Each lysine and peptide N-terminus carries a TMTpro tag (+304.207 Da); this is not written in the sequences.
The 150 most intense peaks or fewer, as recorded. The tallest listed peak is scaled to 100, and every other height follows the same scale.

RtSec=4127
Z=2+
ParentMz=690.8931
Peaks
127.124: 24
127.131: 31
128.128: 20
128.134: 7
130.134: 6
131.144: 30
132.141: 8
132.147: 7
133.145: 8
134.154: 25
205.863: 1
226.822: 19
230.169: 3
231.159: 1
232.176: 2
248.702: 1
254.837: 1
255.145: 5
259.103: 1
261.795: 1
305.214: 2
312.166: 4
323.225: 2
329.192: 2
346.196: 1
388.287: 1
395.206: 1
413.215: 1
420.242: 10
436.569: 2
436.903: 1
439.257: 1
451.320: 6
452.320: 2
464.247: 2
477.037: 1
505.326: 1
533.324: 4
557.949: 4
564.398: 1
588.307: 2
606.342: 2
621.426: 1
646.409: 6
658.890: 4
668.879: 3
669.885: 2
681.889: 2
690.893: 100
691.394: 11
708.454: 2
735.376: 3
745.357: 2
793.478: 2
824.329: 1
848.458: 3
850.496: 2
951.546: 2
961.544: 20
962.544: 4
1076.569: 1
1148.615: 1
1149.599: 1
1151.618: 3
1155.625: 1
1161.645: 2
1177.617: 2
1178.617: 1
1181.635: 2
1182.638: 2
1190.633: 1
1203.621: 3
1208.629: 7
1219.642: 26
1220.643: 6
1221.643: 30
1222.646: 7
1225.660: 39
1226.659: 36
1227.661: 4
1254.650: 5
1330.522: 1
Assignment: DILFGTTGPR (confidence 99%)
Mods: only the fixed ones
Formula: C56[13C]7H102N14[15N]2O18
Monoisotopic mass: 1379.7734 Da
Error: -1.2 ppm
Bond coverage: 7 of 9
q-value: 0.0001
Annotated peaks: reporter at 127.124; reporter at 127.131; reporter at 128.128; reporter at 128.134; reporter at 130.134; reporter at 131.144; reporter at 132.141; reporter at 132.147; reporter at 133.145; reporter at 134.154; y2-NH3+ at 255.145; cleaved tag at 305.214; y3-NH3+ at 312.166; y3+ at 329.192; y4-NH3+ at 413.215; b1+ at 420.242; a2+ at 505.326; b2+ at 533.324; y6+ at 588.307; b3+ at 646.409; precursor-H2O++ at 681.889; precursor++ at 690.893; precursor++ iso1 at 691.394; y7+ at 735.376; b4+ at 793.478; y8+ at 848.458; b5+ at 850.496; b6+ at 951.546; y9+ at 961.544; y9+ iso1 at 962.544

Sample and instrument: Proteolysis: trypsin. The mass spectrometer was Orbitrap Fusion Lumos.